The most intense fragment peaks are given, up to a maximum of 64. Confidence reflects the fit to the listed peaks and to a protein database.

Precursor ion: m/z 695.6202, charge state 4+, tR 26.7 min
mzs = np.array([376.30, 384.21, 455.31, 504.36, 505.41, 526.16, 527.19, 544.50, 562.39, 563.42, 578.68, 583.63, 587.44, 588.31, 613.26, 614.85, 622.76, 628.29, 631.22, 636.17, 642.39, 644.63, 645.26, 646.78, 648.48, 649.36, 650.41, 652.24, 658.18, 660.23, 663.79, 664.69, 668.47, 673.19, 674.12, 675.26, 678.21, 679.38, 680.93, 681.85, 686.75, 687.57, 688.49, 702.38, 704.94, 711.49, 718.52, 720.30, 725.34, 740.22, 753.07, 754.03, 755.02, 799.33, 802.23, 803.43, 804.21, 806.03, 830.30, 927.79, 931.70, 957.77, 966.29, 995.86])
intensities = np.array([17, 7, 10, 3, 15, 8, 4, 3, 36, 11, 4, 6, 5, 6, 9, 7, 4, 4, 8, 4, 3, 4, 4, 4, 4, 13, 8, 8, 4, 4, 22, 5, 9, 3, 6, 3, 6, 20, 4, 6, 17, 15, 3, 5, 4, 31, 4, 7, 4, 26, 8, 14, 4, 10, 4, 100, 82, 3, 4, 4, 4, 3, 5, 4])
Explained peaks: 376.30: y1 +K(tmt), 505.41: y2 +E, 562.39: y3 +G, 649.36: y4 +S, 754.03: b12++, 803.43: b13++ +V, 702.38: y5-H2O, 563.42: y3 iso1
Sequence: (tmt)-LTIHAENPDSQAVPSAAGAASGEK(tmt) (0.90)
Mods: a TMT 6/10/11-plex tag on the N-terminus and a TMT 6/10/11-plex tag on K24
Monoisotopic mass: 2778.4554 Da
Precursor error: -1.3 ppm
Bonds covered: 6 of 23
Protein match: Multiple PDZ domain protein (MPDZ, O75970)
Residues: 1558-1581
Organism: Homo sapiens

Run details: The sample is from Homo sapiens. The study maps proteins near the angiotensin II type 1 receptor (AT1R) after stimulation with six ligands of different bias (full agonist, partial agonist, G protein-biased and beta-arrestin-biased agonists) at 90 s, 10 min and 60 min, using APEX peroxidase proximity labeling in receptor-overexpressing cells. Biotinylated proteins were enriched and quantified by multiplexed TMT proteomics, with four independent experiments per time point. Sample conditions: material: cells (streptavidin-enriched proximity-labeled proteins); genotype: doxycycline-inducible AT1R-APEX overexpression; extract: biotin-streptavidin enrichment; method: TMT multiplexed labeling, Orbitrap. The enzyme used for digestion was trypsin. Fragmentation by CID. Expect fragment mass errors of up to 0.5 m/z.